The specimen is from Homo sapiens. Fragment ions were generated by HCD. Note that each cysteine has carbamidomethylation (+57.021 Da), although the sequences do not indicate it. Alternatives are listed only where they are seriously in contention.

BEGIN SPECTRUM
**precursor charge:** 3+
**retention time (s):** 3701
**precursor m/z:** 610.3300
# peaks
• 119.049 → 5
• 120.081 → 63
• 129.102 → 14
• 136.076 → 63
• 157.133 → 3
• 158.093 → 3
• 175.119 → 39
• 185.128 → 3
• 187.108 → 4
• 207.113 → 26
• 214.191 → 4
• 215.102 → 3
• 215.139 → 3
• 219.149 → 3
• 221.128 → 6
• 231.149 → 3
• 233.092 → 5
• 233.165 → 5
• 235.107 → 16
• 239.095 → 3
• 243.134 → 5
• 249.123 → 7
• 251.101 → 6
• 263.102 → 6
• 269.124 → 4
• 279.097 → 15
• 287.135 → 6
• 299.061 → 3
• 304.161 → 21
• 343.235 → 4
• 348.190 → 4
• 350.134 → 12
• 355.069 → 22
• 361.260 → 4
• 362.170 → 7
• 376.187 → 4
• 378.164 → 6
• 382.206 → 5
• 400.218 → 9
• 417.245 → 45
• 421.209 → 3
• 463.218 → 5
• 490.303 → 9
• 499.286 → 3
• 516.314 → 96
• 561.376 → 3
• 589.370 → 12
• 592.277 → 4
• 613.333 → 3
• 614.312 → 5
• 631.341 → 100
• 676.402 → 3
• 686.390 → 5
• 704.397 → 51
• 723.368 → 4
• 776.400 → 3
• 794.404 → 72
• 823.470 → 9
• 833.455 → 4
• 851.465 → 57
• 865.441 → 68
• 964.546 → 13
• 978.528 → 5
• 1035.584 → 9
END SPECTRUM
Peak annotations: 631.34 y5, 516.31 y4, 794.40 y6, 865.44 y7, 136.08 imm(Y), 120.08 imm(F), 851.47 b7, 704.40 b6, 417.25 y3, 175.12 y1, 207.11 int AY-CO, 304.16 y2, 235.11 int AY, 279.10 int YD, 964.55 b8, 350.13 int AYD, 589.37 b5, 823.47 a7, 400.22 y3-NH3, 490.30 b4, 1035.58 b9, 249.12 int TF, 362.17 int FVD, 221.13 int TF-CO, 263.10 int DF, 378.16 int YDV, 287.14 y2-NH3, 251.10 int YD-CO, 686.39 b6-H2O, 463.22 int TFVD, 243.13 int LE, 614.31 y5-NH3, 978.53 y8, 376.19 int DFI, 187.11 int VD-CO, 833.46 b7-H2O, 214.19 a2, 343.24 b3, 348.19 int TFV, 185.13 int IA, 499.29 y4-NH3, 215.10 int VD, 776.40 y6-H2O, 215.14 int IT, 158.09 y1-NH3, 676.40 a6, 157.13 int IA-CO, 613.33 y5-H2O, 561.38 a5
Hits: {"KITFVDFIAYDVLER": "99%"}
Molecular formula: C87H133N19O24; Monoisotopic mass: 1827.9771 Da; Precursor error: -4.9 ppm; Explained intensity: 91%; From protein: Glutathione S-transferase Mu 2 (GSTM2, P28161)